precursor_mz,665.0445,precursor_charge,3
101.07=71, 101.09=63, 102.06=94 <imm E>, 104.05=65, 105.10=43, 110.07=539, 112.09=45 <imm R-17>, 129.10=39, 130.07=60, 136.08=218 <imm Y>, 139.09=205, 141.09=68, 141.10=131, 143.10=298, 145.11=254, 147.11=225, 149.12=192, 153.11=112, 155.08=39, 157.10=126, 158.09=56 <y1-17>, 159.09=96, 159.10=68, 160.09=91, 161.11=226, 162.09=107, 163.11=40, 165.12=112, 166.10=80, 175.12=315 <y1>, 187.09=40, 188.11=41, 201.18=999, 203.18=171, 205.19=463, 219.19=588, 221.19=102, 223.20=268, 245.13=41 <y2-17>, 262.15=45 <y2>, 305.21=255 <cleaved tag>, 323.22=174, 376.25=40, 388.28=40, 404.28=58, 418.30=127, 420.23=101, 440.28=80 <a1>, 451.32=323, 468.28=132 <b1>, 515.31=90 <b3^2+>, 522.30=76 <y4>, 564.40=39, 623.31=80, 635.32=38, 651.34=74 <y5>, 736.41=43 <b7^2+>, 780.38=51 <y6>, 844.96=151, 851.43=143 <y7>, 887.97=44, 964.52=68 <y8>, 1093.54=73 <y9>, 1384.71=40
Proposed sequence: [+304.2054]-YK[+304.2054]EIAEELFSR - 99%
Modifications: an iTRAQ 8-plex tag on the N-terminus and an iTRAQ 8-plex tag on K2
Molecular formula: C77[13C]14H145N21[15N]2O26
Monoisotopic mass: 1992.1142 Da
Error: -1.2 ppm
Share of listed intensity explained: 21%
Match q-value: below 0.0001
Measured neutral mass: 1992.112 Da

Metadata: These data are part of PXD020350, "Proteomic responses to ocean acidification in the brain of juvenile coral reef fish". The biological source of the sample is Acanthochromis polyacanthus. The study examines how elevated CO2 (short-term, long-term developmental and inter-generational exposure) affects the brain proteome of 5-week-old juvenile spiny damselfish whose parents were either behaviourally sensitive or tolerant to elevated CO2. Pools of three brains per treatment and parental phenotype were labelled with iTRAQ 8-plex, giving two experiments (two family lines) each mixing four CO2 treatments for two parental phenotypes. Experimental condition: material: whole brain; time: juvenile, 5 weeks old; extract: protein, tryptic peptides, SCX fractionated; mixed channels: control and elevated CO2 (short-term, long-term, inter-generational) for sensitive and tolerant parental phenotypes. Protein cleavage by trypsin. What were the spectra measured on? Q Exactive HF.